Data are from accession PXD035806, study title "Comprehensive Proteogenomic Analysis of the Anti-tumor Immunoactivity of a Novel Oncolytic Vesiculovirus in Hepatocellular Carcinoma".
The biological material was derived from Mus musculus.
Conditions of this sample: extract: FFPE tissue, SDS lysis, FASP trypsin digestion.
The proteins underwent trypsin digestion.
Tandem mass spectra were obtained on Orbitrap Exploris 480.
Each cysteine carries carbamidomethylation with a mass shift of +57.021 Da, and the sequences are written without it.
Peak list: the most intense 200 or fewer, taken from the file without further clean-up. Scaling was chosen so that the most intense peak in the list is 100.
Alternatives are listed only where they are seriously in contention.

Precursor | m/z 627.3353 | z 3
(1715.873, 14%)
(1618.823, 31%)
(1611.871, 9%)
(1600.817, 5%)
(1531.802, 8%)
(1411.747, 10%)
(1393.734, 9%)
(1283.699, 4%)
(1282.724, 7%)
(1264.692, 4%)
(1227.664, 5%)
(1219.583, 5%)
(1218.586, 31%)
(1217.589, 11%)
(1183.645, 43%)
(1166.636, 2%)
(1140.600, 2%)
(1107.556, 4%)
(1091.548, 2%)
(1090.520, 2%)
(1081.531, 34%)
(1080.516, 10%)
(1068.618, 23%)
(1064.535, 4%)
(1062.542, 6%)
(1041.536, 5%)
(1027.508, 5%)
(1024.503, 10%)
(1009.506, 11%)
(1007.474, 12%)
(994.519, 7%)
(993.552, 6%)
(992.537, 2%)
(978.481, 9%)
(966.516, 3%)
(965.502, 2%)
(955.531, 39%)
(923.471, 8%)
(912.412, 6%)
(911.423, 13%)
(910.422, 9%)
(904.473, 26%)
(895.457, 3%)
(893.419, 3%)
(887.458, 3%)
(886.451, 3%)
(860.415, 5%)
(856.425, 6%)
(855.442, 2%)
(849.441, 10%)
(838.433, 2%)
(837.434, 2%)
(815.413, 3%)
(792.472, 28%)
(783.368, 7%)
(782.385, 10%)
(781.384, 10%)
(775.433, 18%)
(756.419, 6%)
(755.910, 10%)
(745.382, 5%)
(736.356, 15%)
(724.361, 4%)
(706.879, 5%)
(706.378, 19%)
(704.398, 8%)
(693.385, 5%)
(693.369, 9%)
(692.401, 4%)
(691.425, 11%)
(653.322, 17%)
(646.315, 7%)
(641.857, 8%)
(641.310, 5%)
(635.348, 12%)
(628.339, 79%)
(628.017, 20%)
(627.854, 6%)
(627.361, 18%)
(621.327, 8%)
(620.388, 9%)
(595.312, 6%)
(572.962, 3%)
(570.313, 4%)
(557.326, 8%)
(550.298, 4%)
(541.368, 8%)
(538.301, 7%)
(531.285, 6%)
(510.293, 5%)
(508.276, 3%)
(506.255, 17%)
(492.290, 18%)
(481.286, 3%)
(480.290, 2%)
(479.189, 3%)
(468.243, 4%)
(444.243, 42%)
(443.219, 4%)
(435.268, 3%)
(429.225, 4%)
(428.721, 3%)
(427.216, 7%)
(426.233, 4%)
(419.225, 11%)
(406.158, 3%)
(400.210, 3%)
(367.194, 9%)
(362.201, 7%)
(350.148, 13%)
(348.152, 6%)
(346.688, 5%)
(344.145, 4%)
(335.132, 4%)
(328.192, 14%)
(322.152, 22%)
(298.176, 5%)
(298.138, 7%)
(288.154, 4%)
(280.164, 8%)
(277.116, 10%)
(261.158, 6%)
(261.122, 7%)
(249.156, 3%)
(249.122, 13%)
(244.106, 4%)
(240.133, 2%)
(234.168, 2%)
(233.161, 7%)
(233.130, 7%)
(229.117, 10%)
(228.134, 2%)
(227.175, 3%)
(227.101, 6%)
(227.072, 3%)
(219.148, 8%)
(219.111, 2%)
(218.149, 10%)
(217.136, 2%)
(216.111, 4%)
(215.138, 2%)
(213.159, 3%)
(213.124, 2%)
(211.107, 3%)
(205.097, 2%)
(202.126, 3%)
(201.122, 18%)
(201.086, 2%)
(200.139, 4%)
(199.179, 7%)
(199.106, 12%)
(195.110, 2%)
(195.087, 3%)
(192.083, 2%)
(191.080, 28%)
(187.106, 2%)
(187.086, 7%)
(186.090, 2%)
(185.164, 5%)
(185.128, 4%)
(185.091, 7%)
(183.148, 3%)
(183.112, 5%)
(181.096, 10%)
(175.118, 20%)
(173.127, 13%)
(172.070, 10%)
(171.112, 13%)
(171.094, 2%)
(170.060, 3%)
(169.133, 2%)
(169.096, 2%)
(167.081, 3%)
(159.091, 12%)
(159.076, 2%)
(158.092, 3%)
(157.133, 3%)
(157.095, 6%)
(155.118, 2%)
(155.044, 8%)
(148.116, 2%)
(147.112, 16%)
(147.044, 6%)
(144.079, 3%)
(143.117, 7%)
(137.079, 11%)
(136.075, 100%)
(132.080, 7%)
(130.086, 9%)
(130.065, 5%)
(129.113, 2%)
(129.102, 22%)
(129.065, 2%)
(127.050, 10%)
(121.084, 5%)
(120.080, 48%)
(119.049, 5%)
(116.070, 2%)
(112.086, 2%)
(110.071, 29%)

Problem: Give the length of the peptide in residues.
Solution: 17 amino acid residues.

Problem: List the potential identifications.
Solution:
#1 GNPTVEVDLYTAKGLFR | 0.99

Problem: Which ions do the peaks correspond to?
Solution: 112.086 (R-NH3 immonium); 120.080 (F immonium); 121.084 (F immonium 13C); 129.113 (R immonium); 136.075 (Y immonium); 137.079 (Y immonium 13C); 155.044 (b2-NH3); 158.092 (y1-NH3); 172.070 (b2); 175.118 (y1); 280.164 (PTV-H2O internal); 298.176 (PTV internal); 344.145 (EVD internal); 427.216 (PTVE internal); 435.268 (y3); 492.290 (y4); 570.313 (y15+++); 620.388 (y5); 621.327 (precursor-H2O+++); 641.310 (PTVEVD internal); 641.857 (y11++); 691.425 (y6); 706.378 (y12++); 706.879 (y12++ 13C); 755.910 (y13++); 775.433 (y7-NH3); 792.472 (y7); 955.531 (y8); 1068.618 (y9); 1166.636 (y10-NH3); 1183.645 (y10); 1264.692 (y11-H2O); 1282.724 (y11); 1393.734 (y12-H2O); 1411.747 (y12); 1611.871 (y14)
Probable co-eluting peptide: VFFDVDIGGER [z=2] - 531.285 (y5); 646.315 (y6); 745.382 (y7); 1007.474 (y9)